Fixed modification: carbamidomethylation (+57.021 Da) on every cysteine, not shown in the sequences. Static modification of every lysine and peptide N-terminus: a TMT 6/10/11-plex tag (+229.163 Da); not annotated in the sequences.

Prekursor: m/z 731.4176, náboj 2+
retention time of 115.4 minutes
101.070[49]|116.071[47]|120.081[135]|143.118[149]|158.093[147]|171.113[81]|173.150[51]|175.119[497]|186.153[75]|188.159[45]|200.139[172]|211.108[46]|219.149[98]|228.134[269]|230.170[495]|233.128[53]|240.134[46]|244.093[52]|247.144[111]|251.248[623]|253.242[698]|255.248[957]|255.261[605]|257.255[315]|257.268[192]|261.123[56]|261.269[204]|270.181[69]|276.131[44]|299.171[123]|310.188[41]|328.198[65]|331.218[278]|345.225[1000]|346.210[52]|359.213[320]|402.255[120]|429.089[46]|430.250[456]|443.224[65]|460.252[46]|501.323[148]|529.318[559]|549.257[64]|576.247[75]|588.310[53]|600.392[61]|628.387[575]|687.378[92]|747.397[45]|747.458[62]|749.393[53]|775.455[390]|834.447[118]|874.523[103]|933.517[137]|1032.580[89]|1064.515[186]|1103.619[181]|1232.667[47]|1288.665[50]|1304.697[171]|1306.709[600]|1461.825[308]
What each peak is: y(3) (345.225) | b(4) (628.387) | b(3) (529.318) | y(1) (175.119) | intact tag (230.170) | b(2) (430.250) | b(5) (775.455) | b(1) (359.213) | precursor (1461.825) | a(1) (331.218) | int(VQ) (228.134) | y(10) (1103.619) | int(VQ-CO) (200.139) | int(AV-CO) (143.118) | a(3) (501.323) | y(1)-NH3 (158.093) | y(8) (933.517) | imm(F) (120.081) | a(2) (402.255) | y(7) (834.447) | int(VF) (247.144) | b(6) (874.523) | int(VF-CO) (219.149) | y(6) (687.378) | y(9) (1032.580) | int(AV) (171.113) | int(AVV) (270.181) | y(3)-NH3 (328.198) | y(4)-NH3 (443.224) | a(5) (747.458) | a(4) (600.392) | y(5) (588.310) | int(VVF) (346.210) | int(QD) (244.093) | imm(Q) (101.070) | y(4) (460.252)
Sequences that fit:
  EAVVFVQDGIR - near certain
Chemical formula: C63[13C]4H109N16[15N]O19; Mass error: +1.1 ppm; Explained intensity: 58%; Bonds covered: 9 of 10; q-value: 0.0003; From protein: Medium-chain acyl-CoA ligase ACSF2, mitochondrial (A0A3Q2E2I4); Position in protein: 87-97; Precursor neutral mass: 1460.821 Da; Order taken from the database: G9-I10

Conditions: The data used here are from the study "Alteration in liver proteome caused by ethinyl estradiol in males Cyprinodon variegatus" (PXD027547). Derived from Cyprinodon variegatus. The study asks how the synthetic estrogen ethinyl estradiol changes the liver proteome of adult male sheepshead minnow. Fish were exposed to 100 ng/L ethinyl estradiol or a DMSO solvent control for 7 days. Five pools per treatment, each of three fish, were labelled in one TMT10-plex set and split into 8 fractions. Conditions of this sample: run type: fraction series; material: liver; sex: male; TMT mix: 5 ethinyl estradiol 100 ng/L pools and 5 solvent control (DMSO) pools; time: 7 days exposure. The protease here was trypsin. Measured on LTQ Orbitrap Elite.